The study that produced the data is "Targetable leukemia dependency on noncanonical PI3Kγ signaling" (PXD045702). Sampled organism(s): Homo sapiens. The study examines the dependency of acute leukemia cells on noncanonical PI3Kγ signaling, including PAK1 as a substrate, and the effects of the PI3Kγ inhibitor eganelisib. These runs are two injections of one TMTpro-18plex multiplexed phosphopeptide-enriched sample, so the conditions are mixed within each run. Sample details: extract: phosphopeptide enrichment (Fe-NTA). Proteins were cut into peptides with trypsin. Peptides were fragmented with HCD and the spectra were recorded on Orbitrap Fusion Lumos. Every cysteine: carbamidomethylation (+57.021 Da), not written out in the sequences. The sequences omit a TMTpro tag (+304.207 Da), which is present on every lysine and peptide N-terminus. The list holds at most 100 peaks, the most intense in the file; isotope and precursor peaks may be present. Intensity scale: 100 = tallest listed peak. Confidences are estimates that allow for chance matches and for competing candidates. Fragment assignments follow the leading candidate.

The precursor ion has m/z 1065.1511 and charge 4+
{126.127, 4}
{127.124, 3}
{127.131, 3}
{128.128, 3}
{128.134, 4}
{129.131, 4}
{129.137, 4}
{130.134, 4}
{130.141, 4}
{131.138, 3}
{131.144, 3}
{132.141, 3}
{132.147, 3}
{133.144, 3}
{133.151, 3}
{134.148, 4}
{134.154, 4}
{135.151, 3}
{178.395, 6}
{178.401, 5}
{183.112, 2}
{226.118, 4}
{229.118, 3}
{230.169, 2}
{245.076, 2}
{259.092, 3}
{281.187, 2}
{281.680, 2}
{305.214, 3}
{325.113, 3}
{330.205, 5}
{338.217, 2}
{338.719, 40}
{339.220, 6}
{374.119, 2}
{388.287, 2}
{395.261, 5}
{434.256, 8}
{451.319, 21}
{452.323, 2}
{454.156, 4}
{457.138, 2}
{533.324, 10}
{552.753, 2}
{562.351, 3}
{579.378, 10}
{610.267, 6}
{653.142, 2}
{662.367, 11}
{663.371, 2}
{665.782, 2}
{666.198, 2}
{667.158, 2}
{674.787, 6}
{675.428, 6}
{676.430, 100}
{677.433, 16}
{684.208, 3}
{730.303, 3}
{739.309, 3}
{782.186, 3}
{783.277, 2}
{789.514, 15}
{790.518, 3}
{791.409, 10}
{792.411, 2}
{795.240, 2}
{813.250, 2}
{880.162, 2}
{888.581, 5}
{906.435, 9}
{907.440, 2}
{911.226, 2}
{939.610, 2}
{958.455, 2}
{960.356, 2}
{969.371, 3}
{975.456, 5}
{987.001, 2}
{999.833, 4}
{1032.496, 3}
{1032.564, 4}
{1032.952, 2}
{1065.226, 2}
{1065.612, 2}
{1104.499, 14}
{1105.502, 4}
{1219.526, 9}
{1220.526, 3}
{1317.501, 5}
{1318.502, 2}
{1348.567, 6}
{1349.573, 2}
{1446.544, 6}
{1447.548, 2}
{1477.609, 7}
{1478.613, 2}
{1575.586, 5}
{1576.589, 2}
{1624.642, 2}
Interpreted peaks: 676.43 (y3), 338.72 (y3^2), 451.32 (y1), 677.43 (y3 iso1), 789.51 (y4), 1104.50 (b7-H3PO4), 662.37 (b3), 791.41 (b4), 579.38 (y2), 533.32 (b2), 906.44 (b5), 1219.53 (b8-H3PO4), 434.26 (b1), 1477.61 (b10-H3PO4), 1348.57 (b9-H3PO4), 1446.54 (b9), 339.22 (y3^2 iso1), 975.46 (b6-H3PO4), 1317.50 (b8), 395.26 (y4^2), 1575.59 (b10), 330.21 (y3-NH3^2), 888.58 (y5), 130.13 (reporter), 128.13 (reporter), 129.14 (reporter), 130.14 (reporter), 126.13 (reporter), 1105.50 (b7-H3PO4 iso1), 129.13 (reporter), 226.12 (internal PQ), 134.15 (reporter), 134.15 (reporter), 127.13 (reporter), 133.14 (reporter), 562.35 (y2-NH3), 132.14 (reporter), 132.15 (reporter), 131.14 (reporter), 305.21 (intact tag), 128.13 (reporter), 131.14 (reporter), 127.12 (reporter), 259.09 (internal EE), 229.12 (internal VE), 135.15 (reporter), 1220.53 (b8-H3PO4 iso1), 133.15 (reporter), 790.52 (y4 iso1), 1478.61 (b10-H3PO4 iso1), 1576.59 (b10 iso1), 452.32 (y1 iso1), 245.08 (internal ED), 792.41 (b4 iso1), 1624.64 (b11-H3PO4), 1318.50 (b8 iso1), 907.44 (b5 iso1), 281.68 (y2-NH3^2), 1447.55 (b9 iso1), 663.37 (b3 iso1), 374.12 (internal EED), 1349.57 (b9-H3PO4 iso1)
First choice: EVEEDS(ph)EDEEM(ox)S(ph)EDEEDDS(ph)S(ph)GEEVVIPQK, confident, 99%
Calculated mass: 4256.5740 Da
Error: +0.3 ppm
Explained intensity: 81%
Backbone bonds with an ion: 13 of 28
Species: Homo sapiens
Measured neutral mass: 4256.575 Da
Residues the ladder does not order: S6-D8, M11-V24